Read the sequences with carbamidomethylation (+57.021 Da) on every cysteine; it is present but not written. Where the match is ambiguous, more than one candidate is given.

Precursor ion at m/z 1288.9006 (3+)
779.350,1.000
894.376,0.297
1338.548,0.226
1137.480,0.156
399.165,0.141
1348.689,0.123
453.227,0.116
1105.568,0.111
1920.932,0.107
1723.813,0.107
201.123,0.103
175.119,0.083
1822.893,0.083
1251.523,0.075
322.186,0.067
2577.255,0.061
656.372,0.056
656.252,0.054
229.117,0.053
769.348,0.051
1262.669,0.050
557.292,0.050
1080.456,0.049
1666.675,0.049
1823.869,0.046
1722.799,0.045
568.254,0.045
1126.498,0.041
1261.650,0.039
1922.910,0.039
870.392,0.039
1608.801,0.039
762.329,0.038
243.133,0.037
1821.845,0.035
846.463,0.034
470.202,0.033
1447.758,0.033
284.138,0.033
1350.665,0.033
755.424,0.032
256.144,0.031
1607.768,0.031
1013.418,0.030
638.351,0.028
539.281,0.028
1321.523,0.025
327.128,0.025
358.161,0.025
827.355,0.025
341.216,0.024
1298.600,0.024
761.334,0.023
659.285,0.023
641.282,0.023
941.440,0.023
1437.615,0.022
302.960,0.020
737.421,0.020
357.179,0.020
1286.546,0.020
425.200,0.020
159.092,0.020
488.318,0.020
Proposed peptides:
1) DLEPWDAGELTASEELEALENDVSNGWDPNDMFR (confidence 99%)
Modified residues: none; Molecular formula: C166H242N42O63S; Precursor mass error: +1.4 ppm; Intensity explained: 65%; Bonds covered: 18 of 33; Residues the ladder does not order: D1-L2, P4-A7, G8-E9, T11-A12, S13-E20, N21-D22, P29-N30
Fragment annotation: 159.092 immonium W, 175.119 y1, 201.123 a2, 229.117 b2, 243.133 internal-LE, 256.144 internal-PW-CO, 284.138 internal-PW, 322.186 y2, 327.128 internal-DPN, 357.179 internal-LEN, 358.161 b3, 399.165 internal-PWD, 453.227 y3, 470.202 internal-PWDA, 568.254 y4, 761.334 y6-H2O, 762.329 y6-NH3, 779.350 y6, 827.355 b7, 894.376 y7, 1013.418 b9, 1080.456 y8, 1126.498 b10, 1137.480 y9, 1251.523 y10, 1298.600 b12, 1321.523 y11-NH3, 1338.548 y11, 1437.615 y12, 1666.675 y14

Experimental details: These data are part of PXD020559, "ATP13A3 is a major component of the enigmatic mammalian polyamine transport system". Taxonomy: Cricetulus griseus. Experimental condition: strain: CHO cells; material: cells; extract: membrane fraction. Proteolysis: trypsin. The peptides were measured on Q Exactive HF. Multiply charged fragments may be listed at their singly charged m/z, since the data were charge-deconvoluted.